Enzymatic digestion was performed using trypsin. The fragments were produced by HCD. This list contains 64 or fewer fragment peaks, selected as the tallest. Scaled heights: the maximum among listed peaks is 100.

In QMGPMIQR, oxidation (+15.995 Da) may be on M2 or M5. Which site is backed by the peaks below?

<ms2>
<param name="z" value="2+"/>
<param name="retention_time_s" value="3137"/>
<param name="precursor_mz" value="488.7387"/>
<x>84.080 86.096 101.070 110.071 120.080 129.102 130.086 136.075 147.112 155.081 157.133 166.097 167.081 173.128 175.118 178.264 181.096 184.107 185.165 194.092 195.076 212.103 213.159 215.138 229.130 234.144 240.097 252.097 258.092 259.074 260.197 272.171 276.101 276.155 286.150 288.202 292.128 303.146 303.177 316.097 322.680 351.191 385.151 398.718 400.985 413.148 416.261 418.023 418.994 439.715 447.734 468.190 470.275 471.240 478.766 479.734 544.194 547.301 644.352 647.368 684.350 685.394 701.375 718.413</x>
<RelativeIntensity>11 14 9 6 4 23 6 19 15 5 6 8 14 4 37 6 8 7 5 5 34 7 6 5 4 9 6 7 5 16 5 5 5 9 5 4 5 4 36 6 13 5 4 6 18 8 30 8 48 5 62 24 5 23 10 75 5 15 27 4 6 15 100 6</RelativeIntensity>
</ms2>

The observation of y4 at 547.301, y5 at 644.352 and y6 at 701.375 is consistent with M2 and inconsistent with M5. With the modification at M2, the peptide reads QM[Oxidation]GPMIQR.

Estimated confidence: very strong, 99%
Assigned peaks:
L/I immonium	86.096
a1	101.070
internal GP	155.081
y1	175.118
b2-CH4SO	212.103
b2-H2O	258.092
b2-NH3	259.074
b2	276.101
y2-NH3	286.150
y2	303.177
b3-NH3	316.097
y5^2	322.680
y6^2	351.191
b4-NH3	413.148
y3	416.261
precursor-H2O^2	479.734
b5-NH3	544.194
y4	547.301
y5	644.352
y6-NH3	684.350
y6	701.375